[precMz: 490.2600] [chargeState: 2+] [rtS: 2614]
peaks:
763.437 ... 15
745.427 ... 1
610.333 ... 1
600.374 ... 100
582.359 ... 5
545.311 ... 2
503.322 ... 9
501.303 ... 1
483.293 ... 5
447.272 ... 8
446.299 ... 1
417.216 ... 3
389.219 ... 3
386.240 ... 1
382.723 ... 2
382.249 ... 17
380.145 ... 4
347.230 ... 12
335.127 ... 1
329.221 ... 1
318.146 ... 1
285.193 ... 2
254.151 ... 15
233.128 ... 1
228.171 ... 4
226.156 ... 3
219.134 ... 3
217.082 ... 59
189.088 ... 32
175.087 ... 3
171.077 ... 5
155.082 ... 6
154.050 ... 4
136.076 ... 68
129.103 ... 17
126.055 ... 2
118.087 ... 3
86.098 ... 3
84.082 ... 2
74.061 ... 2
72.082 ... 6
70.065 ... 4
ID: SEYPGVKTV (0.99)
Mods: none
Elemental formula: C44H70N10O15
Error: +3.3 ppm
Intensity explained: 87%
Backbone bonds with an ion: 7 of 8
Source protein: Neuronal acetylcholine receptor subunit alpha-7 (CHRNA7, P36544)
Position in protein: 92-100
Protein's organism: Homo sapiens
Order not fixed by the main ion series: S1-E2
Ions assigned: 600.374 y_6, 136.076 imm. Y, 217.082 b_2, 189.088 a_2, 382.249 int. PGVK, 763.437 y_7, 254.151 int. PGV, 347.230 y_3, 503.322 y_5, 72.082 imm. V, 155.082 int. PG, 483.293 int. PGVKT, 582.359 y_6-H2O, 228.171 int. VK, 380.145 b_3, 70.065 imm. P, 417.216 int. YPGV, 118.087 y_1, 219.134 y_2, 285.193 int. GVK, 84.082 imm. K-NH3, 74.061 imm. T, 386.240 int. GVKT, 318.146 int. YPG, 446.299 y_4, 329.221 y_3-H2O, 745.427 y_7-H2O

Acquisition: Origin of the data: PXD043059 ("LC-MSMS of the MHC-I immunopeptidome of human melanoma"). Organism: Homo sapiens. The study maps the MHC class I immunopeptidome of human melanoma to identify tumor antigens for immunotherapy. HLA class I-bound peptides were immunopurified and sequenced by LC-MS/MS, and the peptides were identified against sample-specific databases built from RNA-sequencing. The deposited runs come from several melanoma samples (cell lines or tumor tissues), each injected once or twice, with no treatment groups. The experiment did not involve protease digestion of the sample. For these measurements the instrument was orbitrap.